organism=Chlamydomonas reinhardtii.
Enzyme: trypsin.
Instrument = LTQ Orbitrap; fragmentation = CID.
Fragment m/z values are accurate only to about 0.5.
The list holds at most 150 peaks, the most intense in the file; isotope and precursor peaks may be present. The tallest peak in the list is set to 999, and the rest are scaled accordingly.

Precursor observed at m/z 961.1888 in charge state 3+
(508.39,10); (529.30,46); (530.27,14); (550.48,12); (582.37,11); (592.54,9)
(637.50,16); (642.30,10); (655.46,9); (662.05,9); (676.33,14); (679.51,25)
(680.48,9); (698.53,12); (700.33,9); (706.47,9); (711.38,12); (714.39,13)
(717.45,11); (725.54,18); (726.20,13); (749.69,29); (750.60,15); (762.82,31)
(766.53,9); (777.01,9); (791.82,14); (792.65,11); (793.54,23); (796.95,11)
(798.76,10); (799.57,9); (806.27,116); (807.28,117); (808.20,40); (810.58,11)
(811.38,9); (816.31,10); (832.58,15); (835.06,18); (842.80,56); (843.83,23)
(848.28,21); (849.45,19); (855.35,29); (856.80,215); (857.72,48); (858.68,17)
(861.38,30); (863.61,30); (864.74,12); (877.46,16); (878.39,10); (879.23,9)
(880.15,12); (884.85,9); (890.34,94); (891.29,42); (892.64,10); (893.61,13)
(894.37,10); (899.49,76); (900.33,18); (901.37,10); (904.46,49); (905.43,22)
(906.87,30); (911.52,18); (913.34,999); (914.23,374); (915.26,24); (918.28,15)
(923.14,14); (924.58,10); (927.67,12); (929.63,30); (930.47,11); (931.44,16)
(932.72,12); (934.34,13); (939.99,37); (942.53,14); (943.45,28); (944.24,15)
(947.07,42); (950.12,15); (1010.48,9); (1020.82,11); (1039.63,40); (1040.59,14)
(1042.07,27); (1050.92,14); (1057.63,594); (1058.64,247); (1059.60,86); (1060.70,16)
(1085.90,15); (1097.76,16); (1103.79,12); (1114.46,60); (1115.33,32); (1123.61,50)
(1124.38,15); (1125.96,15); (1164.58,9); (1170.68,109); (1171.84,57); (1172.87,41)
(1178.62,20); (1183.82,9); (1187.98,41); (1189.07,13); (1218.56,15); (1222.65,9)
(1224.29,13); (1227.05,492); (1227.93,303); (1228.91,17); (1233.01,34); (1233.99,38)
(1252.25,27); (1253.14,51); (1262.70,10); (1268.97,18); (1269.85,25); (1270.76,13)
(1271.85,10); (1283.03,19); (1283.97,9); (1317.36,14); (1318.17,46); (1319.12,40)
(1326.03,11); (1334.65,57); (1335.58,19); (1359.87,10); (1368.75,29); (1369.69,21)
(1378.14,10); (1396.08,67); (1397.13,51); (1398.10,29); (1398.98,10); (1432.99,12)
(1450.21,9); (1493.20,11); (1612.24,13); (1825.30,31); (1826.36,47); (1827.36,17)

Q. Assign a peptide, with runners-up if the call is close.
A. TISKPKGSVRAPQVYVLPPPEEEMTK [0.99]

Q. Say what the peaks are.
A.
y9^2: 529.30
b15^2: 807.28
b16^2: 856.80
b17^2: 913.34
y8-17: 943.45
y18^2: 1042.07
y9: 1057.63
y10: 1170.68
y10+i: 1171.84
y22^2: 1227.05
b23^2: 1252.25

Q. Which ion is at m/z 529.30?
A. The signal at m/z 529.30 is annotated y9^2: the last 9 residues (PPPEEEMTK), charge 2+.

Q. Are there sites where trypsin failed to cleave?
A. Missed cleavage count: 2; located after K6 and R10.